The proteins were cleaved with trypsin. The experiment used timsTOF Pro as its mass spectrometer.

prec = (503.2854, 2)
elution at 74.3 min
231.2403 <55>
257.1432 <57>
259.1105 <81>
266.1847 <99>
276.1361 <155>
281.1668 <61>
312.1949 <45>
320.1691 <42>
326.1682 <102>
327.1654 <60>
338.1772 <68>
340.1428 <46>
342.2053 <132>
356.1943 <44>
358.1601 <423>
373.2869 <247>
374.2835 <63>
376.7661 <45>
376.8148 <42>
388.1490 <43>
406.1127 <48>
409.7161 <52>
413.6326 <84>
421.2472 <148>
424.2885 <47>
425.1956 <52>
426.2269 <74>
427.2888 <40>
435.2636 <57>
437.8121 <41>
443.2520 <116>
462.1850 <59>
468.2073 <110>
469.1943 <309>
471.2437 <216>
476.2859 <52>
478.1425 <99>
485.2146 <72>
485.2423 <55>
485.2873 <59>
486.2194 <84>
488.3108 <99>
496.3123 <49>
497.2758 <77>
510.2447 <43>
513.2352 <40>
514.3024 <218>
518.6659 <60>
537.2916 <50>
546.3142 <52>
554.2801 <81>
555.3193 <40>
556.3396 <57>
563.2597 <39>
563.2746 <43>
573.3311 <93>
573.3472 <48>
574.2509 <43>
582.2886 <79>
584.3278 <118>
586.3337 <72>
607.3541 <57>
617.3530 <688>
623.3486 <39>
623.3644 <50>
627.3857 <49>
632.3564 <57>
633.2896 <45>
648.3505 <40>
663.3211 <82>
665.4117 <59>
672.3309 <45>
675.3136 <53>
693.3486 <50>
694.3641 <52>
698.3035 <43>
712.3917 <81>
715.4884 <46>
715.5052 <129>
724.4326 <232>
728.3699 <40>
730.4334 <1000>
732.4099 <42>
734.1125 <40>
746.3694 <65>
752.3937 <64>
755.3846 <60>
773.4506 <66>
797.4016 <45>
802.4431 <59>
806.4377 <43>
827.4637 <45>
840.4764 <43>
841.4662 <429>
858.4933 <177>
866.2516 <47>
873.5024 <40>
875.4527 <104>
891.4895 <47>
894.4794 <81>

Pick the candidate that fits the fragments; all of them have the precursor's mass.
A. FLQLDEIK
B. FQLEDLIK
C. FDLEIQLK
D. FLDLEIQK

Candidate B, FQLEDLIK. In terms of matched b and y ions, the counts are 3 for A, 8 for B, 2 for C and 1 for D.

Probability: 0.99
Fragment matches: 259.1105 = b2-17 | 276.1361 = b2 | 342.2053 = int(DLI) | 358.1601 = int(LED) | 373.2869 = y3 | 471.2437 = int(LEDL) | 486.2194 = int(QLED) | 488.3108 = y4 | 617.3530 = y5 | 633.2896 = b5 | 728.3699 = b6-18 | 730.4334 = y6 | 746.3694 = b6 | 840.4764 = y7-18 | 841.4662 = y7-17 | 858.4933 = y7